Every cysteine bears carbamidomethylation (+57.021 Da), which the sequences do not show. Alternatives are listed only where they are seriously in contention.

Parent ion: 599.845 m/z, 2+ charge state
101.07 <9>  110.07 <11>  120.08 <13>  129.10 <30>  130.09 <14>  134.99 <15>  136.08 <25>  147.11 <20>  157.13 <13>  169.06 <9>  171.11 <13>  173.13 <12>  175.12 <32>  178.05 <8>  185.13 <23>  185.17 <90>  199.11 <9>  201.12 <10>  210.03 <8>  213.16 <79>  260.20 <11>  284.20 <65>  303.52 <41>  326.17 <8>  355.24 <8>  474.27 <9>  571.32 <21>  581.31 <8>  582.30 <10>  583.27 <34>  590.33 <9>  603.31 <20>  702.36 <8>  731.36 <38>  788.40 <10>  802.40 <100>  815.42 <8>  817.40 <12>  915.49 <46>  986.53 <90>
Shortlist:
  VLALAQEEAVR (very high, 99%)
Backbone bonds with an ion: 7 of 10
Observed mass: 1197.675 Da
Annotated peaks:
101.07 <9>(immonium Q)  110.07 <11>(unknown)  120.08 <13>(unknown)  129.10 <30>(unknown)  130.09 <14>(unknown)  134.99 <15>(unknown)  136.08 <25>(unknown)  147.11 <20>(unknown)  157.13 <13>(internal LA-28)  169.06 <9>(unknown)  171.11 <13>(internal AV)  173.13 <12>(unknown)  175.12 <32>(y1)  178.05 <8>(unknown)  185.13 <23>(internal LA)  185.17 <90>(a2)  199.11 <9>(unknown)  201.12 <10>(unknown)  210.03 <8>(unknown)  213.16 <79>(b2)  260.20 <11>(unknown)  284.20 <65>(b3)  303.52 <41>(unknown)  326.17 <8>(unknown)  355.24 <8>(unknown)  474.27 <9>(y4)  571.32 <21>(unknown)  581.31 <8>(unknown)  582.30 <10>(unknown)  583.27 <34>(unknown)  590.33 <9>(unknown)  603.31 <20>(y5)  702.36 <8>(unknown)  731.36 <38>(y6)  788.40 <10>(unknown)  802.40 <100>(y7)  815.42 <8>(unknown)  817.40 <12>(unknown)  915.49 <46>(y8)  986.53 <90>(y9)

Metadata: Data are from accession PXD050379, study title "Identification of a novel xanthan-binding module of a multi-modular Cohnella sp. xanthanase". Sample origin: Cohnella sp. Sample details: strain: 56 VKM B-36720; genome: JAZDQE000000000; material: culture supernatant (secretome); extract: in-gel tryptic digest. Peptides were produced with trypsin as the protease. Spectra were recorded on Q Exactive HF using HCD fragmentation.